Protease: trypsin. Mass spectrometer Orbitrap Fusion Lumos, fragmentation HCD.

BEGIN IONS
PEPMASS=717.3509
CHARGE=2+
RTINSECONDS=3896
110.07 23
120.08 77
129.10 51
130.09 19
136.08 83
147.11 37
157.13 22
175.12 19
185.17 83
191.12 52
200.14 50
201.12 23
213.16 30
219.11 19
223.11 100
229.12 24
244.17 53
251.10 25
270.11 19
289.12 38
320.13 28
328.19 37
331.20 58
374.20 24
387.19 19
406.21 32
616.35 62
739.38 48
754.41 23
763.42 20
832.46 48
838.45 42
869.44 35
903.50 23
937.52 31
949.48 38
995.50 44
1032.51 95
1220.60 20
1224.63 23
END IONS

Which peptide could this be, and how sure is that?
SSNIYDYFLSPK
Assignment confidence: 99%

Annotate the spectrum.
m/z 120.08: imm(F)
m/z 129.10: y1-H2O
m/z 130.09: y1-NH3
m/z 136.08: imm(Y)
m/z 147.11: y1
m/z 244.17: y2
m/z 289.12: b3
m/z 331.20: y3
m/z 754.41: y6
m/z 869.44: y7
m/z 1032.51: y8

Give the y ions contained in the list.
y1, y2, y3, y6, y7 and y8.